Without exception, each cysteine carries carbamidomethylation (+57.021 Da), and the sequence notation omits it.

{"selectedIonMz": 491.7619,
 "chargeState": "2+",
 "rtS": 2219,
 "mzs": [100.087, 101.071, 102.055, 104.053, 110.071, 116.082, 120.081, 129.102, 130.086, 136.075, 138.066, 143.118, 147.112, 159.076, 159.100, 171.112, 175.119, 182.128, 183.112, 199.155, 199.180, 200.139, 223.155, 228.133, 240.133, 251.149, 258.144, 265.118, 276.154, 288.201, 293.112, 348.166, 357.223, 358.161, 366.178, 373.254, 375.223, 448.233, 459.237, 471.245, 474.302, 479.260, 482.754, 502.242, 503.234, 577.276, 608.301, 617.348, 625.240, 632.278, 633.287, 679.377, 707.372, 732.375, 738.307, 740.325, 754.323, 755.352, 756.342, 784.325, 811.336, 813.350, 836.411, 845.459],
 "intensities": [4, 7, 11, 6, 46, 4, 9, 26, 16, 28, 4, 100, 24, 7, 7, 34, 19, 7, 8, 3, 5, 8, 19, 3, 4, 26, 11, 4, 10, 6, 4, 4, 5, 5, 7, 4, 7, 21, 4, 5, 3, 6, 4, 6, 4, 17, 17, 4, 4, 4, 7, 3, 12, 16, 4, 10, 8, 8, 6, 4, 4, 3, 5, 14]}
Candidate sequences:
* HLDLEVEK 99%
Modified residues: none
Intensity explained: 43%
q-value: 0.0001
Residues the ladder does not order: none
Peak assignments:
y1 147.112
y2 276.154
y3 375.223
y5 617.348
y6 732.375
y7 845.459
b2 251.149
b3 366.178
b4 479.260
b4(2+) 240.133
b5 608.301
b6 707.372
b7 836.411
y1-H2O 129.102
y1-NH3 130.086
y2-H2O 258.144
b3-H2O 348.166
a2 223.155
a6 679.377
precursor-H2O(2+) 482.754
int DLE 358.161
int LDLE 471.245
immonium E 102.055
immonium H 110.071

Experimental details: The sample material stems from Marchantia polymorpha. The protein sample was treated with trypsin for digestion. For these measurements the instrument was Q Exactive Plus and fragmentation was done by HCD.